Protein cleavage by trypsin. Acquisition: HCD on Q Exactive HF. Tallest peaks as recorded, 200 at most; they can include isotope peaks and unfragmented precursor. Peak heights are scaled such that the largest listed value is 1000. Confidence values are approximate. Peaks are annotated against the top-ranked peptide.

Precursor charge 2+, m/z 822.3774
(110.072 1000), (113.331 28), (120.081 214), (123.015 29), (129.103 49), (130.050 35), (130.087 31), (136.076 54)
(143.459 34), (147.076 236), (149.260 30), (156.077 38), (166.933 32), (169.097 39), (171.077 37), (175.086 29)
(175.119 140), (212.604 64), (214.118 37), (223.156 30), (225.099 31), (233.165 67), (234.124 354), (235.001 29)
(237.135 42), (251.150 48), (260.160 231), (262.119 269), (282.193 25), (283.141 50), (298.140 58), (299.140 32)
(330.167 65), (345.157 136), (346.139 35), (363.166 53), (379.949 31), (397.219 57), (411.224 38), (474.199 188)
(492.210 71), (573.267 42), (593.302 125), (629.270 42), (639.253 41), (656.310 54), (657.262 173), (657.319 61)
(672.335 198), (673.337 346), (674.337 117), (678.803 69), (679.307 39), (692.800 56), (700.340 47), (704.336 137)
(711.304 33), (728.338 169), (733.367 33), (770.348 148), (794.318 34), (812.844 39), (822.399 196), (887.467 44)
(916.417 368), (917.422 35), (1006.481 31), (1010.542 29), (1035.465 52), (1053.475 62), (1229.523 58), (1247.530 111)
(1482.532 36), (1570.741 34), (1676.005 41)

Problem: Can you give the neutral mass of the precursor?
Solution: The m/z less the proton mass (1.00728), all multiplied by 2, is 1642.740 Da.

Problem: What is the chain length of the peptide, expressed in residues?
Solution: Residues: 14.

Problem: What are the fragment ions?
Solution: 147.076 = y_1 +Q, 260.160 = y_2 +I, 397.219 = y_3 +H, 704.336 = y_6 +YGS, 916.417 = y_8 +PD, 1053.475 = y_9 +H, 262.119 = b_2 +NF, 363.166 = b_3 +T, 492.210 = b_4 +E, 728.338 = b_6 +VH, 1247.530 = b_11, 692.800 = b_12^2 +H, 130.050 = y_1-NH3, 1035.465 = y_9-H2O, 345.157 = b_3-H2O, 346.139 = b_3-NH3, 474.199 = b_4-H2O, 573.267 = b_5-H2O, 711.304 = b_6-NH3, 1229.523 = b_11-H2O, 234.124 = a_2, 700.340 = a_6, 223.156 = int(HI-CO), 225.099 = int(SH), 237.135 = int(VH), 251.150 = int(HI), 330.167 = int(TEV), 657.262 = int(PDYGSH), 110.072 = imm. H, 120.081 = imm. F, 136.076 = imm. Y, 917.422 = y_8 isotope

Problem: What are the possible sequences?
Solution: NFTEVHPDYGSHIQ
P(correct): 99%